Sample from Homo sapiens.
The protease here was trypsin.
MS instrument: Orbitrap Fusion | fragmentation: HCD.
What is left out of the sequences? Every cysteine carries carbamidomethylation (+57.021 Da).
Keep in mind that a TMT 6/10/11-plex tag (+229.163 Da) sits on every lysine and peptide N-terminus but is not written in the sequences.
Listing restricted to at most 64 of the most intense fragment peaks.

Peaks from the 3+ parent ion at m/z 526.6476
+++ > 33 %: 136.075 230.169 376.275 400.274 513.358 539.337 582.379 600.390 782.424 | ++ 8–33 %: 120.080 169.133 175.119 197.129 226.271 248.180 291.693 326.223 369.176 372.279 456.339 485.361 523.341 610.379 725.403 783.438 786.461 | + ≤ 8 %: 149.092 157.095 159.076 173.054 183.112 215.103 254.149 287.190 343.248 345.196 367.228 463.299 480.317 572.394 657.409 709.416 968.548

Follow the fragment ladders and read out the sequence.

A neutral mass of 1576.921 Da follows from the precursor at m/z 526.6476 with charge 3+.

Take water plus a proton (19.018) as the start and read the y series from the C-terminus:
y1 376.275: +357.257 = K(+229.16)
y2 539.337: +163.062 = Y
y3 610.379: +71.042 = A
y4 725.403: +115.024 = D
y5 782.424: +57.021 = G
What is left from the last y ion to MH+: 795.50 = residues left unassigned

In the b series, reading runs from the N-terminus and begins at a proton (1.007):
b1 287.190: +286.183 = G with the terminal +229.16
b2 400.274: +113.084 = L/I
b3 513.358: +113.084 = L/I
b4 600.390: +87.032 = S
b 968.548: +368.158 = residues left unassigned
The whole peptide (MH+ - H2O) lies 591.37 above the last b ion, matching residues left unassigned

Joining the ladders at b 600.390 and y 782.424: 196.12 = possibly P + V

From these steps alone: GLLS{196.12}GDAYK. Any L could be I.

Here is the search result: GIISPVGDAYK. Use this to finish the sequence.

- PV: calculated 196.121, observed 196.12
The peptide's calculated mass is 1576.923 Da.

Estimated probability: 99%
Identified fragments:
600.390,b4
376.275,y1
582.379,b4-H2O
539.337,y2
230.169,tag ion
136.075,imm Y
513.358,b3
400.274,b2
782.424,y5
610.379,y3
169.133,int PV-CO
372.279,a2
369.176,int PVGD
725.403,y4
485.361,a3
197.129,int PV
287.190,b1
968.548,b8
254.149,int PVG
572.394,a4
173.054,int GD
157.095,int VG